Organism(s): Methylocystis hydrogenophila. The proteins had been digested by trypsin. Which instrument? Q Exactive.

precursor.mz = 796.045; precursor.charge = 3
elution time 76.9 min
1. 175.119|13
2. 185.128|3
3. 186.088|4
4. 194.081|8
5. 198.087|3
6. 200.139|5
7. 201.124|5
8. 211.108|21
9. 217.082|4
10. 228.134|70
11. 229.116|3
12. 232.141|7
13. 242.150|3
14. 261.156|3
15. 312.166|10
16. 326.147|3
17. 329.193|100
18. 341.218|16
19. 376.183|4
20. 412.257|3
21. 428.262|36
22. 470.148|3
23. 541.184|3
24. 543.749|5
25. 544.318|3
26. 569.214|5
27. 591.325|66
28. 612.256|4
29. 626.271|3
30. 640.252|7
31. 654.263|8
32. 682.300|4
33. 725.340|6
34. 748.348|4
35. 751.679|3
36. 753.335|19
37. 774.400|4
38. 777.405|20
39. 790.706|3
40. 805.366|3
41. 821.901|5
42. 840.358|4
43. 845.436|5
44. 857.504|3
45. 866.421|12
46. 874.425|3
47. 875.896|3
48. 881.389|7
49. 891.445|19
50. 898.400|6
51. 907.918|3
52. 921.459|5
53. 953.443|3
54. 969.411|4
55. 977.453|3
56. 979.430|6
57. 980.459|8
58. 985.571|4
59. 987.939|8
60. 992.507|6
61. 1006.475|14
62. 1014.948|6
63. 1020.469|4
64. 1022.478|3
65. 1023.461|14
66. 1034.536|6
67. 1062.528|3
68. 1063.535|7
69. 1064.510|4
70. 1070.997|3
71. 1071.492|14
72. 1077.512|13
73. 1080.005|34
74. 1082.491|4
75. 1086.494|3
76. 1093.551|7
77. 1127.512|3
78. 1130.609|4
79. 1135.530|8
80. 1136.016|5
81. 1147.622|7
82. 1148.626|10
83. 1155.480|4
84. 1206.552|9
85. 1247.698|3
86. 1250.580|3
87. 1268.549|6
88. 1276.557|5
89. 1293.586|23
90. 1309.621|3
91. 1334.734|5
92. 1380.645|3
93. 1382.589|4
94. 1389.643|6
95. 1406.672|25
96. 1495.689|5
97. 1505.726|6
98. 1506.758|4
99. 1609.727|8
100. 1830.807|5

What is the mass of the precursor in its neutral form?
2385.113 Da, i.e. (m/z − 1.00728) × 3.

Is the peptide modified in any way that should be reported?
Yep: carbamidomethylation on C5.

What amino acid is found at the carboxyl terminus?
Arginine, R.

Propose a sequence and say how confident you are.
VQLAC[Carbamidomethyl]GDHVLSEADNWYVPGR (almost certain, 99%)

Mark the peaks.
175.12: y1
185.13: internal-LA
200.14: a2
201.12: internal-LS
211.11: b2-NH3
217.08: internal-SE
228.13: b2
232.14: y2
242.15: internal-QL
312.17: y3-NH3
329.19: y3
341.22: b3
412.26: b4
428.26: y4
470.15: internal-C[Carbamidomethyl]GDH
591.33: y5
748.35: b14²⁺
777.41: y6
805.37: b15²⁺
821.90: y14²⁺
874.43: y7-NH3
881.39: b8
891.45: y7
898.40: b16²⁺
907.92: y16²⁺
979.43: y17-NH3²⁺
980.46: b9
987.94: y17²⁺
1006.48: y8
1014.95: y18-NH3²⁺
1020.47: b18-H2O²⁺
1023.46: y18²⁺
1071.00: y19-H2O²⁺
1071.49: y19-NH3²⁺
1077.51: y9
1080.01: y19²⁺
1093.55: b10
1206.55: y10
1276.56: y11-NH3
1293.59: y11
1309.62: b12
1380.65: b13
1389.64: y12-NH3
1406.67: y12
1495.69: b14
1505.73: y13
1609.73: b15

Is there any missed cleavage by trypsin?
No missed sites.